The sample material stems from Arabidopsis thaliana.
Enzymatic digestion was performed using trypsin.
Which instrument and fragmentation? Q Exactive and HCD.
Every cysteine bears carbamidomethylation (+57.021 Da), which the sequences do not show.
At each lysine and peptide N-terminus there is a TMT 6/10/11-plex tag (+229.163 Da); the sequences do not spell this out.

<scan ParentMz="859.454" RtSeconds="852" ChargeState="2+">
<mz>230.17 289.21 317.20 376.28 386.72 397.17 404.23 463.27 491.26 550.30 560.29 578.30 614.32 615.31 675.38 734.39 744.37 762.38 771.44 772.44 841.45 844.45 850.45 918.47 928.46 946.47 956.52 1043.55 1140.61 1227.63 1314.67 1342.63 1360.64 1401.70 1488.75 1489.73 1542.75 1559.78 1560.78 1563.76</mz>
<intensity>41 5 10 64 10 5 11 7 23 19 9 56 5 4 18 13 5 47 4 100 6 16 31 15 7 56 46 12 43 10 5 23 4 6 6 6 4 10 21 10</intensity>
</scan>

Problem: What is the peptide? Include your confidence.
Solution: SSSSPSPSPPSDK [near certain]

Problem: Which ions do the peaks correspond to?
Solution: 376.28 -> y1, 675.38 -> y4, 772.44 -> y5, 956.52 -> y7, 1043.55 -> y8, 1140.61 -> y9, 1227.63 -> y10, 614.32 -> y10(2+), 1314.67 -> y11, 1401.70 -> y12, 317.20 -> b1, 404.23 -> b2, 491.26 -> b3, 578.30 -> b4, 762.38 -> b6, 946.47 -> b8, 1342.63 -> b12, 560.29 -> b4-18, 744.37 -> b6-18, 928.46 -> b8-18, 289.21 -> a1, 463.27 -> a3, 550.30 -> a4, 734.39 -> a6, 918.47 -> a8, 850.45 -> precursor-18(2+), 397.17 -> internal PPSD, 230.17 -> intact tag